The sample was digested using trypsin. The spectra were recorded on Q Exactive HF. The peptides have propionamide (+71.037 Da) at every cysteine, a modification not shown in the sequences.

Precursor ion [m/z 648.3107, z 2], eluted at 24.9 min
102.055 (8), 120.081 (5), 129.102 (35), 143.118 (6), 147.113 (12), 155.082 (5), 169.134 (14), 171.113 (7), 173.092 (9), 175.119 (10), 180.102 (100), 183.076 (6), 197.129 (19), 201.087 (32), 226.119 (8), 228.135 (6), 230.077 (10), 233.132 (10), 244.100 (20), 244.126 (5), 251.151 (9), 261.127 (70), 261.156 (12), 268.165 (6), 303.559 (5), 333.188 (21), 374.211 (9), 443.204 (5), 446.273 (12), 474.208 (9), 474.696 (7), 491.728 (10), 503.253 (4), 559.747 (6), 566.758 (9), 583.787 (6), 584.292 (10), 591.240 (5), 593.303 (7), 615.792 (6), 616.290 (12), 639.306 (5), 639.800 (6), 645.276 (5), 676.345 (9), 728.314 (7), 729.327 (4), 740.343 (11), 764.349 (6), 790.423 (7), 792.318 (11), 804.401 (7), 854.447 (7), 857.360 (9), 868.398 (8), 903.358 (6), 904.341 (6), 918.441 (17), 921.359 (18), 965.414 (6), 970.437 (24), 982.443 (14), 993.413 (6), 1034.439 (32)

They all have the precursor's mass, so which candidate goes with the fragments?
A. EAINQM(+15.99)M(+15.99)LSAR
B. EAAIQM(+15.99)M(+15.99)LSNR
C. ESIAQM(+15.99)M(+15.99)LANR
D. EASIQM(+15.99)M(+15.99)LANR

Choose A, EAINQM(+15.99)M(+15.99)LSAR. Series b and y, matched ions: 10 for A, 3 for B, 2 for C and 3 for D.

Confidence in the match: confident
Marked peaks: a1 102.055 | a2 173.092 | y1 175.119 | b2-H2O 183.076 | b2 201.087 | y3 333.188 | y4 446.273 | y8^2 491.728 | y10^2 583.787 | y5 593.303 | parent-H2O^2 639.306 | parent-NH3^2 639.800 | y6-CH4SO 676.345 | y6 740.343 | y7-CH4SO 804.401 | y7 868.398 | y8-CH4SO 918.441 | y8-NH3 965.414 | y8 982.443